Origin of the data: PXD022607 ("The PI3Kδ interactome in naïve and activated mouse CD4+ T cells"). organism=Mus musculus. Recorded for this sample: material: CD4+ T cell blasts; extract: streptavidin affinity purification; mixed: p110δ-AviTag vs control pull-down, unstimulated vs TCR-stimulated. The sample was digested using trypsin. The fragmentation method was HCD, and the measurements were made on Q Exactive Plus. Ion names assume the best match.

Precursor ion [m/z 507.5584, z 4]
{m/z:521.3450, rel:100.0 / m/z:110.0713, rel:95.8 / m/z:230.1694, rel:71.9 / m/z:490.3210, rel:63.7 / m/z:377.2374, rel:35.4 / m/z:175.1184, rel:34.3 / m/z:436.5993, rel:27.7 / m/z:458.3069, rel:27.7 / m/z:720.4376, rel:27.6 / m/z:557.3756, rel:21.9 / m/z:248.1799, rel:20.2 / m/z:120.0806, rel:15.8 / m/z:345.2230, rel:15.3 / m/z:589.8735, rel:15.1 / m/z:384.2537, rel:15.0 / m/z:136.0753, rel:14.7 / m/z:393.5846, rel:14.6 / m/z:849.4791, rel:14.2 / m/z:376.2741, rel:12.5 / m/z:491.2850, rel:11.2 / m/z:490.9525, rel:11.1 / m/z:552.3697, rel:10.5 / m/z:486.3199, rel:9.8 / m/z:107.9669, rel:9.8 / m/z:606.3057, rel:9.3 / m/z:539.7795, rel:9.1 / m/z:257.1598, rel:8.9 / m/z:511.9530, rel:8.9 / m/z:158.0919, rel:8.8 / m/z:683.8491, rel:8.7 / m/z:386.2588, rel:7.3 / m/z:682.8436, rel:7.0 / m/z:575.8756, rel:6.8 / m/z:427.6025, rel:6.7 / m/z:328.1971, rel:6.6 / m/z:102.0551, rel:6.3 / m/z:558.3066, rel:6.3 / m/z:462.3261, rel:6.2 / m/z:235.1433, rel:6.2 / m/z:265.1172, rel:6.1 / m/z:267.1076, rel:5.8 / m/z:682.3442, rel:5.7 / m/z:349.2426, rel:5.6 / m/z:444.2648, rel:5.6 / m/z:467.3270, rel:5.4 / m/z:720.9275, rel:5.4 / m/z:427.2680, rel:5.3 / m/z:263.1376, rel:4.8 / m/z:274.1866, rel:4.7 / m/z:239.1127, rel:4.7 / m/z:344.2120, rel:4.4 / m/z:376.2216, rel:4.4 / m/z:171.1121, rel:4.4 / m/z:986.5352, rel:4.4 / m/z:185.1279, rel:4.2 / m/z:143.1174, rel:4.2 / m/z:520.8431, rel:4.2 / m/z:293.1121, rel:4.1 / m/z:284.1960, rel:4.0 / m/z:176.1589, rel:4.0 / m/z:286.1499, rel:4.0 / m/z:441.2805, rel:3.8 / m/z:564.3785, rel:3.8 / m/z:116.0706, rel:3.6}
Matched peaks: 175.1184 is y1, 274.1866 is y2, 345.2230 is y3, 458.3069 is y4, 557.3756 is y5, 720.4376 is y6, 849.4791 is y7, 986.5352 is y8, 720.9275 is y10++, 377.2374 is b1, 490.3210 is b2, 521.3450 is b5++, 589.8735 is b6++, 393.5846 is b6+++, 436.5993 is b7+++, 490.9525 is b8+++, 158.0919 is y1-NH3, 257.1598 is y2-NH3, 328.1971 is y3-NH3, 441.2805 is y4-NH3, 349.2426 is a1, 462.3261 is a2, 143.1174 is internal AV-CO, 171.1121 is internal AV, 185.1279 is internal LA, 235.1433 is internal YV-CO, 239.1127 is internal HE-CO, 263.1376 is internal YV, 265.1172 is internal EY-CO, 267.1076 is internal HE, 284.1960 is internal VLA, 293.1121 is internal EY, 376.2216 is internal YVL, 552.3697 is internal PPK(tmt), 102.0551 is immonium E, 110.0713 is immonium H, 120.0806 is immonium F, 136.0753 is immonium Y, 230.1694 is tag ion, 491.2850 is b8+++ iso1
Possible peptides:
1) (tmt)-FLPPK(tmt)HEYVLAVR | 99%
Modifications: a TMT 6/10/11-plex tag on the N-terminus and a TMT 6/10/11-plex tag on K5
Molecular formula: C92[13C]8H157N21[15N]2O21
Calculated mass: 2026.2133 Da
Precursor mass error: -4.4 ppm
Bond coverage: 11 of 12
Taxon: Mus musculus
Observed mass: 2026.204 Da
Stretches of unproven order: P4-K5